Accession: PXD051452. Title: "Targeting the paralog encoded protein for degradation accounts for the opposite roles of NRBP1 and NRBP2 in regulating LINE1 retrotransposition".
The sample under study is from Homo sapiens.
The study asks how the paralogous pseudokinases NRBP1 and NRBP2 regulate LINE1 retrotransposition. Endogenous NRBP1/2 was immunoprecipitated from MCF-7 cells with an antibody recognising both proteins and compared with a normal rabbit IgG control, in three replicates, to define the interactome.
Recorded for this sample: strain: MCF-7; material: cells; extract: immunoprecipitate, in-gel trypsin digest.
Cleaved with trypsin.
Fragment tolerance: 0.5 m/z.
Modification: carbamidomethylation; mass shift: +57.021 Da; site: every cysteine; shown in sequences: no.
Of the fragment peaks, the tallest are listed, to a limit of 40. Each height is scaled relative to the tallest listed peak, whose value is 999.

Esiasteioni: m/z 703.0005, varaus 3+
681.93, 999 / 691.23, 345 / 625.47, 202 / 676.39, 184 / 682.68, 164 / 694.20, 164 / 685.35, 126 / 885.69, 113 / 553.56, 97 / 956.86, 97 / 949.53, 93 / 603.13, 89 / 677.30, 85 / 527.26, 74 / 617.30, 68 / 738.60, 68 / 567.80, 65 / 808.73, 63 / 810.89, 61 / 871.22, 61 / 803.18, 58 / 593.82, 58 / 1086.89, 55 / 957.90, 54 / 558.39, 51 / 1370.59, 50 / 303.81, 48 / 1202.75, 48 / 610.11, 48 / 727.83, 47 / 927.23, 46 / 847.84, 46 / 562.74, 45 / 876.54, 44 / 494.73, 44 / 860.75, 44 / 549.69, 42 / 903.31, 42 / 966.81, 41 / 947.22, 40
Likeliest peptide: EENRESGM[Oxidation]TTAFIHALER
ID confidence: highly likely, 90%
Molecular formula: C87H139N27O32S | Share of listed intensity explained: 49% | Bond coverage: 6 of 17 | Protein: DENN domain-containing protein 4C (DENND4C, Q5VZ89) | Protein positions: 1258-1275 | Precursor neutral mass: 2105.980 Da
Assignments: y(12)(2+) = 681.93, y(5) = 625.47, b(12)-H2O(2+) = 676.39, b(12)(2+) = 685.35, y(7) = 885.69, y(8) = 956.86, b(8) = 949.53, b(11)-H2O(2+) = 603.13, y(6) = 738.60, y(8) iso1 = 957.90